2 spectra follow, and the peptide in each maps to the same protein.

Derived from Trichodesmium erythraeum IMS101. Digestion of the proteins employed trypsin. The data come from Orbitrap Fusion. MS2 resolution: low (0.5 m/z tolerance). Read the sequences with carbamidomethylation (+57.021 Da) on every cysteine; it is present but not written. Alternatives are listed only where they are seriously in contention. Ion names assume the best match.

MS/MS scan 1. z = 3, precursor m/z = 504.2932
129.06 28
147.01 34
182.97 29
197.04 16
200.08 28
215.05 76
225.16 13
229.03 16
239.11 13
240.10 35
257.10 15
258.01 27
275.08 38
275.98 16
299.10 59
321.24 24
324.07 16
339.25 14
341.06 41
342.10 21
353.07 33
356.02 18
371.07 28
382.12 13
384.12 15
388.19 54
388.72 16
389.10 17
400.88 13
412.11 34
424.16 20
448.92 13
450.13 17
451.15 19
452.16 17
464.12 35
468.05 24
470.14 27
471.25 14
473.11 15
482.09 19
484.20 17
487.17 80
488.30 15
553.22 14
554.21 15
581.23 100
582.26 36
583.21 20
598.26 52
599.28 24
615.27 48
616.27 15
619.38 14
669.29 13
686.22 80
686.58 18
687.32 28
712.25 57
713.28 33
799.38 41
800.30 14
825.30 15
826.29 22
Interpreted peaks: 147.01: y(1), 240.10: b(2), 257.10: y(2)-18, 258.01: y(2)-17, 275.08: y(2), 388.19: y(3), 448.92: b(8)^2, 450.13: b(4)-18, 451.15: b(4)-17, 487.17: y(4), 488.30: y(4)+i, 553.22: a(5) or b(10)-18^2, 581.23: b(5), 582.26: b(5)+i, 615.27: y(5), 616.27: y(5)+i, 686.22: y(6), 712.25: b(6), 713.28: b(6)+i, 799.38: y(7), 800.30: y(7)+i, 825.30: b(7)
Plausible peptides:
- (pyro)-QKVELMLAQVLQK - confident

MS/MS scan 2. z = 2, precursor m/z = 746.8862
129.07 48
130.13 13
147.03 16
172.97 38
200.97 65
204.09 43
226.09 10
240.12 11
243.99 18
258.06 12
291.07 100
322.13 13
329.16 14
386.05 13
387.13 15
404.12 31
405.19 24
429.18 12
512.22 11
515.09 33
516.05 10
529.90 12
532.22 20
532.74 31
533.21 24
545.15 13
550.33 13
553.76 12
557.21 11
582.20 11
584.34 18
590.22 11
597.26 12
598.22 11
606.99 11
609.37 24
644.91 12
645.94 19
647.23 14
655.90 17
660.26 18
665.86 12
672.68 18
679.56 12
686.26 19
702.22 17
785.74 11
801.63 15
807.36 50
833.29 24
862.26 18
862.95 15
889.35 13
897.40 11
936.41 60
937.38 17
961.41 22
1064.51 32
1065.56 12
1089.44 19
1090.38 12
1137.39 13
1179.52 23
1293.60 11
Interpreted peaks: 129.07: y(1)-18, 147.03: y(1), 172.97: a(2), 200.97: b(2), 204.09: y(2), 291.07: y(3), 387.13: y(4)-17, 404.12: y(4), 429.18: b(4), 532.22: y(5), 532.74: y(9)^2, 557.21: b(5), 590.22: y(10)^2, 660.26: y(6), 686.26: b(6), 807.36: y(7), 833.29: b(7), 936.41: y(8), 937.38: y(8)+i, 961.41: b(8), 1064.51: y(9), 1065.56: y(9)+i, 1089.44: b(9), 1090.38: b(9)+i, 1179.52: y(10)
Plausible peptides:
- AELDKEFQQISGK - confident

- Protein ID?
  Methyltransferase type 12 (Tery_1776, Q114N9).

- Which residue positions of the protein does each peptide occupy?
  AELDKEFQQISGK (332-344), QKVELMLAQVLQK (349-361).

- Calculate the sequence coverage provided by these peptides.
  26 of 389 residues, which is 7%.